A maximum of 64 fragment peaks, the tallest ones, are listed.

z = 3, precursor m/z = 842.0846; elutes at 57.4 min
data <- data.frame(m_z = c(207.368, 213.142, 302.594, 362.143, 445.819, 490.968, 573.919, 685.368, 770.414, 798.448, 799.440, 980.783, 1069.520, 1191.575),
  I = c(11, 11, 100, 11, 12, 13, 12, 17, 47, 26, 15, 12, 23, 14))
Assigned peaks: y8 770.414, b7 798.448, y11 1069.520, b6 685.368
Matches:
- AYLSHILPSETDQPSDPAAAVEGR	about even, 60%
- anything else	about even, 40%

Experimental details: The sample was prepared from Aspergillus brasiliensis CBS 101740. The sample: strain: CBS 101740; material: conidia; treatment: untreated control; dose: 0 J/cm2. The digesting enzyme was trypsin. The instrument was Q Exactive HF.